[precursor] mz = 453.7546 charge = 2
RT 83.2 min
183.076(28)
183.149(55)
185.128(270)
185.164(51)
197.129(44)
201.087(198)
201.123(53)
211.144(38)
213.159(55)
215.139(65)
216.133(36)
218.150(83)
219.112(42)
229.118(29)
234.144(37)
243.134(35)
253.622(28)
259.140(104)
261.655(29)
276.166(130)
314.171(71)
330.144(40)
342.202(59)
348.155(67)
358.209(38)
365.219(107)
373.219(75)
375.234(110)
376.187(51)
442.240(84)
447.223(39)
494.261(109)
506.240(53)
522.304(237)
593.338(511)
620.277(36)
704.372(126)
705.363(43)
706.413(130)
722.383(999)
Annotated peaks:
276.166: y2
375.234: y3
522.304: y4
261.655: y4²⁺
593.338: y5
722.383: y6
185.128: b2
314.171: b3
259.140: y2-NH3
358.209: y3-NH3
704.372: y6-H2O
183.076: int EA-H2O
201.087: int EA
201.123: int VT
215.139: int IE-CO
219.112: int AF
243.134: int IE
330.144: int EAF-H2O
348.155: int EAF
447.223: int EAFV
Match: AIEAFVTR (99%)
Monoisotopic mass: 905.4971 Da | Error: -2.7 ppm | Explained intensity: 73% | Bonds covered: 5 of 7 | Protein match: Phosphate-specific transport system accessory protein PhoU (phoU, Q8KDZ4) | Observed mass: 905.495 Da | Order taken from the database: A1-I2, T7-R8

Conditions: The origin of the sample is Chlorobaculum tepidum TLS. Enzyme used for proteolysis: trypsin. Fragmentation used: HCD.